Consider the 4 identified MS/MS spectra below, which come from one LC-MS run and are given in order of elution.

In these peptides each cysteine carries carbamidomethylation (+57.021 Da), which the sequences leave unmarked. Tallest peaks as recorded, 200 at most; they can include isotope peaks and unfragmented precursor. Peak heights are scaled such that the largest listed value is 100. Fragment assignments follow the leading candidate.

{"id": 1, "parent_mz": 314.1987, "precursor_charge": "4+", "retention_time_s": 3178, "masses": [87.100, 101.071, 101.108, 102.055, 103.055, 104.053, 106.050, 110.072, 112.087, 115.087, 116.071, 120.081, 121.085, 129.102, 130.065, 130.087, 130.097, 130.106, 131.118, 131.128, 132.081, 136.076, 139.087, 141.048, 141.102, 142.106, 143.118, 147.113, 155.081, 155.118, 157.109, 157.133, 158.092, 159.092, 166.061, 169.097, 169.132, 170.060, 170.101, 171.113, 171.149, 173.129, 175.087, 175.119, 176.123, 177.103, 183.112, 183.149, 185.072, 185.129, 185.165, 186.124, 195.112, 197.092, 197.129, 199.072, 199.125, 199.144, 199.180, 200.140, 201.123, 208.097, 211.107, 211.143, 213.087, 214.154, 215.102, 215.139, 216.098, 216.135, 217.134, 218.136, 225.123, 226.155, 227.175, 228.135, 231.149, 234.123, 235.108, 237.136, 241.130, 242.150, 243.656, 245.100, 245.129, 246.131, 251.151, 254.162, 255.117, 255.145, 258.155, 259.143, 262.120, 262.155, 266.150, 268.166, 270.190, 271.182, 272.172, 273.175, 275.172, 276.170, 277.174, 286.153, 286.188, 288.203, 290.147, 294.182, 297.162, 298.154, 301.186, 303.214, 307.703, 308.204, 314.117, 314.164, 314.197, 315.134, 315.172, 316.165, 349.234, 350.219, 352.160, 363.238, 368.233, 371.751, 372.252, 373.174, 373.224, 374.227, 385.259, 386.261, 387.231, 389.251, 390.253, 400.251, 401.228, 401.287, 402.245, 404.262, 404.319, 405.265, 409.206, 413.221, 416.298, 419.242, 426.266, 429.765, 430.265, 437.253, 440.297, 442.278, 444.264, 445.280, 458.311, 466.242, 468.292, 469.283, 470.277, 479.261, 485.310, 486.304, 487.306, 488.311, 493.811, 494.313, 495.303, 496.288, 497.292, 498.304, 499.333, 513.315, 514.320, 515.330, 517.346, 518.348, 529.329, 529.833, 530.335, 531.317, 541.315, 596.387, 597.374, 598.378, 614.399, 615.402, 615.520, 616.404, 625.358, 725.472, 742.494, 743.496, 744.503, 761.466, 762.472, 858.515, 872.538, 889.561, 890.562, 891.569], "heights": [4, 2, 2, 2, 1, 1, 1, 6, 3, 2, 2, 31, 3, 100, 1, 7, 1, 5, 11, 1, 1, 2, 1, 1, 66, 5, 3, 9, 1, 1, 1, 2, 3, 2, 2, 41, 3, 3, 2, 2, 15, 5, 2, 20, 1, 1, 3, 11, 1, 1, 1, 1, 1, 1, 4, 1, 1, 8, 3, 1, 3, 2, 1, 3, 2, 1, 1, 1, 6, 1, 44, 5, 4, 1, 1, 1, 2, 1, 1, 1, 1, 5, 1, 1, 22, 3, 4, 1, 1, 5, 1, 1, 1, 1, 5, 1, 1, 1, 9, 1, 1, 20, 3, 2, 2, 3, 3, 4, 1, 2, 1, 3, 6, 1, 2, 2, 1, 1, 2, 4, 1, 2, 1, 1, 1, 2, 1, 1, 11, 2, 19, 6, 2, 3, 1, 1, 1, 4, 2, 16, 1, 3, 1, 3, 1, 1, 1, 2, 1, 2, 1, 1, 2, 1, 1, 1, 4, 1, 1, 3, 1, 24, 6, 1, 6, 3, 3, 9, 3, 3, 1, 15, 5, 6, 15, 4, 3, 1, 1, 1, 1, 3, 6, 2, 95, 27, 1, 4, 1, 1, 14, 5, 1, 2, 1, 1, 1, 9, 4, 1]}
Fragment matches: 147.11 y1, 303.21 y2, 404.26 y3, 517.35 y4, 614.40 y5, 307.70 y5^2+, 742.49 y6, 371.75 y6^2+, 889.56 y7, 493.81 y8^2+, 529.33 y9^2+, 197.13 b2, 268.17 b3, 129.10 y1-H2O, 130.09 y1-NH3, 286.19 y2-NH3, 387.23 y3-NH3, 499.33 y4-H2O, 596.39 y5-H2O, 597.37 y5-NH3, 725.47 y6-NH3, 363.24 y6-NH3^2+, 872.54 y7-NH3, 169.13 a2, 314.20 prec^4+, 266.15 int PAP, 316.17 int APF, 373.22 int PFK, 413.22 int PAPF, 444.26 int APFK, 468.29 int PITR, 470.28 int PFKP, 541.32 int PAPFK, 101.11 Imm-K, 112.09 Imm-R-NH3, 120.08 Imm-F, 121.09 Imm-F M+1, 308.20 y5^2+ M+1, 372.25 y6^2+ M+1, 374.23 int PFK M+1, 405.27 y3 M+1, 494.31 y8^2+ M+1, 518.35 y4 M+1, 529.83 y9^2+ M+1, 530.34 y9^2+ M+2, 598.38 y5-NH3 M+1, 615.40 y5 M+1, 616.40 y5 M+2, 743.50 y6 M+1, 744.50 y6 M+2, 890.56 y7 M+1, 891.57 y7 M+2
Sequences that fit:
* VPAPFKPITRK	99%
Calculated monoisotopic mass: 1252.7656 Da; Protein's organism: Homo sapiens; Observed mass: 1252.766 Da

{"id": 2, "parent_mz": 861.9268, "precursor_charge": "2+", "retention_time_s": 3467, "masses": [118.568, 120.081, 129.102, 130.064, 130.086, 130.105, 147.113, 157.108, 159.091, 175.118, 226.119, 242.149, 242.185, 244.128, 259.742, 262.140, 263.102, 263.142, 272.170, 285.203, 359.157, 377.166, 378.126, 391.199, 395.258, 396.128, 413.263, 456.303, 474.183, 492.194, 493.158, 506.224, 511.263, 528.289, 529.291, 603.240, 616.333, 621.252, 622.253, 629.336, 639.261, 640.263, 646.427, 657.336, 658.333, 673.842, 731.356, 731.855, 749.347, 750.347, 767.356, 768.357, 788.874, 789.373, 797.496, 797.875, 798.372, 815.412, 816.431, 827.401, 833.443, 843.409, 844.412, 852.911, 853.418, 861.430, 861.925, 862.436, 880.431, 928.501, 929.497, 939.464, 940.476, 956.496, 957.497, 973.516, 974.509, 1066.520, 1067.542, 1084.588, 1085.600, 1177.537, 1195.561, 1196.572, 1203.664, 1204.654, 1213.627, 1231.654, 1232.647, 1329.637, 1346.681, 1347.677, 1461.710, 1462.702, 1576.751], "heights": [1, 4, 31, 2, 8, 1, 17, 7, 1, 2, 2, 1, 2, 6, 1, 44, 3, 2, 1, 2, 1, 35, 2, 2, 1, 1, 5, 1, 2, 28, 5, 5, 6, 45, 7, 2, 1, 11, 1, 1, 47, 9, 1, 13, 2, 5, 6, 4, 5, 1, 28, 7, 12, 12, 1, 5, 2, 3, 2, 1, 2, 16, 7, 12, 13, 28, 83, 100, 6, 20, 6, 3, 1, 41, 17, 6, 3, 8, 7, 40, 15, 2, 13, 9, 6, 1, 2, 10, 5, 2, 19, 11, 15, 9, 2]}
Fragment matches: 147.11 y1, 262.14 y2, 377.17 y3, 492.19 y4, 639.26 y5, 767.36 y6, 880.43 y7, 1066.52 y8, 1195.56 y9, 285.20 b2, 413.26 b3, 528.29 b4, 657.34 b5, 843.41 b6, 956.50 b7, 1084.59 b8, 1231.65 b9, 616.33 b9^2+, 1346.68 b10, 673.84 b10^2+, 1461.71 b11, 731.36 b11^2+, 1576.75 b12, 788.87 b12^2+, 129.10 y1-H2O, 130.09 y1-NH3, 244.13 y2-H2O, 359.16 y3-H2O, 474.18 y4-H2O, 621.25 y5-H2O, 749.35 y6-H2O, 511.26 b4-NH3, 939.46 b7-NH3, 629.34 a5, 815.41 a6, 928.50 a7, 1203.66 a9, 852.91 prec-H2O^2+, 861.93 prec^2+, 242.19 int IK, 263.10 int FD, 378.13 int FDD, 391.20 int KFD, 493.16 int FDDD, 506.22 int KFDD, 120.08 Imm-F, 159.09 Imm-W, 130.11 y1-H2O M+1, 263.14 y2 M+1, 529.29 b4 M+1, 622.25 y5-H2O M+1, 640.26 y5 M+1, 658.33 b5 M+1, 731.86 b11^2+ M+1, 750.35 y6-H2O M+1, 768.36 y6 M+1, 789.37 b12^2+ M+1, 844.41 b6 M+1, 853.42 prec-H2O^2+ M+1, 929.50 a7 M+1, 957.50 b7 M+1, 1085.60 b8 M+1, 1196.57 y9 M+1, 1232.65 b9 M+1, 1347.68 b10 M+1, 1462.70 b11 M+1
Sequences that fit:
* RKQDEWIKFDDDK	99%
Calculated monoisotopic mass: 1721.8373 Da; Protein's organism: Homo sapiens; Observed mass: 1721.839 Da

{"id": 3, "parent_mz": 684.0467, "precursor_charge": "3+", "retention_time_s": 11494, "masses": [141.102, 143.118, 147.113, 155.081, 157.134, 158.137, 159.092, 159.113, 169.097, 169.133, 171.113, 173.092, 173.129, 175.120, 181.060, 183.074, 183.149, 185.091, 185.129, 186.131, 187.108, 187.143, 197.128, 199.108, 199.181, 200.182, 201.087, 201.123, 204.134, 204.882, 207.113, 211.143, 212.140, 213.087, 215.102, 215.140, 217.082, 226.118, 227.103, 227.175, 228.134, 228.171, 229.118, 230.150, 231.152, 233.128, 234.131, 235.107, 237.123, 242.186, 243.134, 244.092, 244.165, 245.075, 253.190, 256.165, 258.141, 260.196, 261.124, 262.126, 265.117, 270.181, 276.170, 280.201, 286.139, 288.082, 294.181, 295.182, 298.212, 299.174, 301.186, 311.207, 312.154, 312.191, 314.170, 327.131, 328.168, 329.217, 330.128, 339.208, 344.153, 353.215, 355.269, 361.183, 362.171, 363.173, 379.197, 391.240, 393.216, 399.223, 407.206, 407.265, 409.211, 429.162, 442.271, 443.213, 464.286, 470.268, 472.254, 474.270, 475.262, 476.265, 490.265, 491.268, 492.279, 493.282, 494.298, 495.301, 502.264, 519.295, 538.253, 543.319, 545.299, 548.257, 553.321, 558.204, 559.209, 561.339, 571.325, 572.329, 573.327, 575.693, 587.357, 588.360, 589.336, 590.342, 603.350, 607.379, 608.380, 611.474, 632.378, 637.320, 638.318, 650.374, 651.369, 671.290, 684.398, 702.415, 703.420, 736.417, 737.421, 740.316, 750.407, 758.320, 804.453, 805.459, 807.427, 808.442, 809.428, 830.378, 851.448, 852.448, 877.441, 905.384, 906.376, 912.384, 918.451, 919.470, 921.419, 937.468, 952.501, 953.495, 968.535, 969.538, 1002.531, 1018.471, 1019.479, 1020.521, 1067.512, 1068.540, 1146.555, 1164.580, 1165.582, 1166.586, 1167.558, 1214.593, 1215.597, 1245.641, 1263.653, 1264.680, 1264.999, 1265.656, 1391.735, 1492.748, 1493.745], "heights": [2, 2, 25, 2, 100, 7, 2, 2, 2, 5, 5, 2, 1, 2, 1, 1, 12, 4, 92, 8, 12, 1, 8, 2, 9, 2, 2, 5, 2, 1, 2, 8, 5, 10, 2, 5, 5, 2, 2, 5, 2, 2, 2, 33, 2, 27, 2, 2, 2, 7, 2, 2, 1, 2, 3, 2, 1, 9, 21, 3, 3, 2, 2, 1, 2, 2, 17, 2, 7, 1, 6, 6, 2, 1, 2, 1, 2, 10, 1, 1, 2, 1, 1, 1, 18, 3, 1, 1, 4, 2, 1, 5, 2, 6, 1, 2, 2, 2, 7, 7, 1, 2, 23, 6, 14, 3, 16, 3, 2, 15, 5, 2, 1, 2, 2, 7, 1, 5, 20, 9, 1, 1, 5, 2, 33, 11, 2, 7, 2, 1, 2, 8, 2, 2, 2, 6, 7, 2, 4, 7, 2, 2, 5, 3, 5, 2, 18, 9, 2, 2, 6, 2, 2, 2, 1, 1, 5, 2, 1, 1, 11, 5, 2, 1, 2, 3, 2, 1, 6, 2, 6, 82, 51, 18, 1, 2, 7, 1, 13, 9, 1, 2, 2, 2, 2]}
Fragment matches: 147.11 y1, 260.20 y2, 407.27 y3, 204.13 y3^2+, 494.30 y4, 607.38 y5, 736.42 y6, 851.45 y7, 952.50 y8, 1067.51 y9, 1164.58 y10, 1263.65 y11, 1391.74 y12, 185.13 b2, 298.21 b3, 242.19 y2-H2O, 1146.56 y10-H2O, 1245.64 y11-H2O, 280.20 b3-H2O, 157.13 a2, 169.13 int VP-CO, 173.13 int IS-CO, 183.15 int LP-CO, 185.09 int PD-CO, 197.13 int VP, 199.18 int IL-CO, 201.12 int IS, 207.11 int SF-CO, 211.14 int LP, 212.14 int TK-H2O, 213.09 int PD, 215.14 int EI-CO, 217.08 int DT, 227.18 int IL, 228.17 int KV, 230.15 int TK, 233.13 int PY-CO, 235.11 int SF, 237.12 int YT-CO, 243.13 int EI, 245.08 int DE, 261.12 int PY, 265.12 int YT, 311.21 int TKV-H2O, 312.15 int VPD, 329.22 int TKV, 362.17 int PYT, 393.22 int YTK, 429.16 int PDTD, 490.27 int PYTK, 492.28 int YTKV, 558.20 int PDTDE, 589.34 int PYTKV, 671.29 int PDTDEI, 158.14 a2 M+1, 186.13 b2 M+1, 200.18 int IL-CO M+1, 231.15 int TK M+1, 234.13 int PY-CO M+1, 262.13 int PY M+1, 363.17 int PYT M+1, 491.27 int PYTK M+1, 493.28 int YTKV M+1, 495.30 y4 M+1, 559.21 int PDTDE M+1, 590.34 int PYTKV M+1, 608.38 y5 M+1, 737.42 y6 M+1, 852.45 y7 M+1, 1165.58 y10 M+1, 1166.59 y10 M+2
Sequences that fit:
* AILPYTKVPDTDEISFLK	99%
Calculated monoisotopic mass: 2049.1034 Da; Protein's organism: Homo sapiens; Observed mass: 2049.118 Da

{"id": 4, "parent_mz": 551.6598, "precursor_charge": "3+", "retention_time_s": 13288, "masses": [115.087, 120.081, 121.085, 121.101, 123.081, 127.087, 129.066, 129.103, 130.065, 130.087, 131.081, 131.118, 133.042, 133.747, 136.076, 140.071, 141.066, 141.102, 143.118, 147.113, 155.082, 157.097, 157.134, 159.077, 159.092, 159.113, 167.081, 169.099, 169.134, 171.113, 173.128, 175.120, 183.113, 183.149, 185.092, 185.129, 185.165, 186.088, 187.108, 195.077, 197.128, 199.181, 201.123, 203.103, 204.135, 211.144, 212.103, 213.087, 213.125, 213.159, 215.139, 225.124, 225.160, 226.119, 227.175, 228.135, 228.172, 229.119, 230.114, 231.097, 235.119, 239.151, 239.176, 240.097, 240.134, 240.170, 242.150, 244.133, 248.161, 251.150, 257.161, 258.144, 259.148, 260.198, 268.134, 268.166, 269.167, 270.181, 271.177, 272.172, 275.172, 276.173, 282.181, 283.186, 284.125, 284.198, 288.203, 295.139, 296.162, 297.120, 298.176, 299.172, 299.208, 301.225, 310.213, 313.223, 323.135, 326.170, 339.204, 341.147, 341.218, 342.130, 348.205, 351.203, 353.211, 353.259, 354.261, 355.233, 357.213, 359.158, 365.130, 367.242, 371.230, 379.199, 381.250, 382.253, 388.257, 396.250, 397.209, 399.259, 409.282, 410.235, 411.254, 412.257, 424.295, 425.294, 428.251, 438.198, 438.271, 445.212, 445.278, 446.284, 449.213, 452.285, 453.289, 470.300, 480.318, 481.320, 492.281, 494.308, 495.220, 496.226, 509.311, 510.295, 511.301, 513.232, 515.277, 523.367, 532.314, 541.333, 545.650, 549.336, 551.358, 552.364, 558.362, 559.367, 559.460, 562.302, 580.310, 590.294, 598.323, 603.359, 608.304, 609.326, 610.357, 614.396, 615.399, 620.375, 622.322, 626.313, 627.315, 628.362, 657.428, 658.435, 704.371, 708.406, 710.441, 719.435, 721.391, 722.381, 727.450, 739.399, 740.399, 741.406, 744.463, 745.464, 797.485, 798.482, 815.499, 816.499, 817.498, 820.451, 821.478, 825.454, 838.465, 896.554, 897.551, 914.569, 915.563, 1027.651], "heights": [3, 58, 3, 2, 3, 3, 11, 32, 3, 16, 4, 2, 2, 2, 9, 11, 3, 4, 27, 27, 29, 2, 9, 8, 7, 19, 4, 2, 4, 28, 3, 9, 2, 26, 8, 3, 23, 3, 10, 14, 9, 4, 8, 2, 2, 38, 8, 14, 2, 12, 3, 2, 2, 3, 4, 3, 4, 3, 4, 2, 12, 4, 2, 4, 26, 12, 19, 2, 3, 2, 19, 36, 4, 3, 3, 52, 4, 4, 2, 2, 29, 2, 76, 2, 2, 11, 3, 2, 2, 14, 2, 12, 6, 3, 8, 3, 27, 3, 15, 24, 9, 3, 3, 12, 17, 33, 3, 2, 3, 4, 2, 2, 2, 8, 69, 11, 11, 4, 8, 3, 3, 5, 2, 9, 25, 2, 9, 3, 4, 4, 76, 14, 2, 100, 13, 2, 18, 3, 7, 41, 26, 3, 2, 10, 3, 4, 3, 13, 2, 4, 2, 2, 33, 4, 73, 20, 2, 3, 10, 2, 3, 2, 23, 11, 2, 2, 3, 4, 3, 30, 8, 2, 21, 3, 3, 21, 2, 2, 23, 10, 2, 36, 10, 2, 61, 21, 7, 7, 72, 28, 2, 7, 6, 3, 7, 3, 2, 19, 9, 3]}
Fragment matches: 147.11 y1, 275.17 y2, 388.26 y3, 445.28 y4, 558.36 y5, 657.43 y6, 744.46 y7, 815.50 y8, 914.57 y9, 1027.65 y10, 231.10 b2, 359.16 b3, 513.23 b5, 626.31 b6, 739.40 b7, 838.47 b8, 129.10 y1-H2O, 130.09 y1-NH3, 257.16 y2-H2O, 258.14 y2-NH3, 371.23 y3-NH3, 428.25 y4-NH3, 541.33 y5-NH3, 797.49 y8-H2O, 896.55 y9-H2O, 213.09 b2-H2O, 341.15 b3-H2O, 342.13 b3-NH3, 438.20 b4-H2O, 495.22 b5-H2O, 608.30 b6-H2O, 721.39 b7-H2O, 820.45 b8-H2O, 203.10 a2, 598.32 a6, 545.65 prec-H2O^3+, 268.17 int PGL, 270.18 int VLG, 284.20 int GLL, 299.17 int GLQ, 357.21 int VASV, 381.25 int PGLL, 412.26 int LGLQ, 480.32 int PGLLV, 551.36 int PGLLVA, 259.15 y2-NH3 M+1, 269.17 int PGL M+1, 276.17 y2 M+1, 382.25 int PGLL M+1, 446.28 y4 M+1, 481.32 int PGLLV M+1, 496.23 b5-H2O M+1, 552.36 int PGLLVA M+1, 559.37 y5 M+1, 627.32 b6 M+1, 658.44 y6 M+1, 740.40 b7 M+1, 741.41 b7 M+2, 745.46 y7 M+1, 798.48 y8-H2O M+1, 816.50 y8 M+1, 817.50 y8 M+2, 897.55 y9-H2O M+1
Sequences that fit:
* ETQPGLLVASVLGLQK	99%
Calculated monoisotopic mass: 1651.9509 Da; Protein's organism: Homo sapiens; Observed mass: 1651.958 Da

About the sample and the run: The material is from Homo sapiens. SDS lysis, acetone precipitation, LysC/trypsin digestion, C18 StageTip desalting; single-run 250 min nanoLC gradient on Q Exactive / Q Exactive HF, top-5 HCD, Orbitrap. Conditions of this sample: material: cell line; strain: OVCAR5. The sample was digested using trypsin. For these spectra the fragmentation method was HCD.